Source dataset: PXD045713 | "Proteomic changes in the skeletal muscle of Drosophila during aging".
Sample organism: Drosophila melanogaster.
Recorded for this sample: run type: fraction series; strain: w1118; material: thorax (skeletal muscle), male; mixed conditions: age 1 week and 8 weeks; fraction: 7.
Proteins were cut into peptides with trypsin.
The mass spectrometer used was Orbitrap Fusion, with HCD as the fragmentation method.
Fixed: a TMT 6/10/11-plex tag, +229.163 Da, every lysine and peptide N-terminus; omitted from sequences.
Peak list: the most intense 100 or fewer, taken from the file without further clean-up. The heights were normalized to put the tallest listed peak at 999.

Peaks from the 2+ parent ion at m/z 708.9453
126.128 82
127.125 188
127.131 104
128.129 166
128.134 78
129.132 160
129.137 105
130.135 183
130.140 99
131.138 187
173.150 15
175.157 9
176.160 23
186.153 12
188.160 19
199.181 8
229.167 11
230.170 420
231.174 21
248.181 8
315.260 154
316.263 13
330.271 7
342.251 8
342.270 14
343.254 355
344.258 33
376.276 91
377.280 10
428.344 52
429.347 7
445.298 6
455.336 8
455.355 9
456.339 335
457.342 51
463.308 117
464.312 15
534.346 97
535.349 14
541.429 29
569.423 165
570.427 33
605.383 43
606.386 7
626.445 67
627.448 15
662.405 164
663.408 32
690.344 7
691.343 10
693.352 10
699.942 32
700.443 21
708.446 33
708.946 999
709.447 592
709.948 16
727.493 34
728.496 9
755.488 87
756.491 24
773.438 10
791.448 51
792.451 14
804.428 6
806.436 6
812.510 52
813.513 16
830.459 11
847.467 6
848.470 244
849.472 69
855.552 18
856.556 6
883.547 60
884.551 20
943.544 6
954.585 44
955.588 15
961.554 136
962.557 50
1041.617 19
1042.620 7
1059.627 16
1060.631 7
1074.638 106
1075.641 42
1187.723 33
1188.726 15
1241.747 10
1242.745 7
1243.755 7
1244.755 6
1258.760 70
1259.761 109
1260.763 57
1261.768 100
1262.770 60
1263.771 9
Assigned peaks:
376.276	y1
463.308	y2
534.346	y3
605.383	y4
662.405	y5
791.448	y6
848.470	y7
961.554	y8
1074.638	y9
343.254	b1
456.339	b2
569.423	b3
626.445	b4
755.488	b5
812.510	b6
883.547	b7
954.585	b8
1041.617	b9
445.298	y2-H2O
773.438	y6-H2O
830.459	y7-H2O
943.544	y8-H2O
315.260	a1
428.344	a2
541.429	a3
727.493	a5
855.552	a7
699.942	precursor-H2O²⁺
708.946	precursor²⁺
230.170	whole tag
126.128	reporter
127.125	reporter
127.131	reporter
128.129	reporter
128.134	reporter
129.132	reporter
129.137	reporter
130.135	reporter
130.140	reporter
131.138	reporter
231.174	whole tag iso1
316.263	a1 iso1
344.258	b1 iso1
377.280	y1 iso1
429.347	a2 iso1
457.342	b2 iso1
464.312	y2 iso1
535.349	y3 iso1
570.427	b3 iso1
606.386	y4 iso1
627.448	b4 iso1
663.408	y5 iso1
700.443	precursor-H2O²⁺ iso1
709.447	precursor²⁺ iso1
709.948	precursor²⁺ iso2
728.496	a5 iso1
756.491	b5 iso1
792.451	y6 iso1
813.513	b6 iso1
849.472	y7 iso1
856.556	a7 iso1
884.551	b7 iso1
955.588	b8 iso1
962.557	y8 iso1
1042.620	b9 iso1
1075.641	y9 iso1
Suggested sequence: LLLGEGAASK (confidence 99%)
Elemental formula: C58[13C]8H115N13[15N]2O18; Monoisotopic mass: 1415.8754 Da; Mass error: +0.5 ppm; Matched intensity: 90%; Cleavages seen: 9 of 9; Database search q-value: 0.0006; Protein match: Aquaporin (AQP, Q7KY01); Species: Drosophila melanogaster; Observed mass: 1415.876 Da; Order not fixed by the main ion series: none